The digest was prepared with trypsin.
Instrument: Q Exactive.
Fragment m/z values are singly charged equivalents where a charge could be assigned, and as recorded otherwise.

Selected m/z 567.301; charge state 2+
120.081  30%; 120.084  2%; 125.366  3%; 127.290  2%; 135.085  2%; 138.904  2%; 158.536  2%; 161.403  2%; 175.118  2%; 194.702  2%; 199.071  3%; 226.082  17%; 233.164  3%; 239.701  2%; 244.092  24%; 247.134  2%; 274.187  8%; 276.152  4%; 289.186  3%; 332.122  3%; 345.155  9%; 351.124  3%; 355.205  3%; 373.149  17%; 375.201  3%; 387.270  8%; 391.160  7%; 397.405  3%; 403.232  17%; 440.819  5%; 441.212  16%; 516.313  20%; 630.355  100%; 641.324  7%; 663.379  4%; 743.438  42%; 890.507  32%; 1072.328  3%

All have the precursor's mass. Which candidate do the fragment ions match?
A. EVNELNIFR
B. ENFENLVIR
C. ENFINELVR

C fits best. Counting the matched b and y ions gives 1 for A, 6 for B and 9 for C.

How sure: 0.99
Annotation: imm F at 120.081; y1 at 175.118; b2-H2O at 226.082; b2 at 244.092; y2 at 274.187; b3-H2O at 373.149; int NFI at 375.201; y3 at 387.270; b3 at 391.160; y4 at 516.313; y5 at 630.355; y6 at 743.438; y7 at 890.507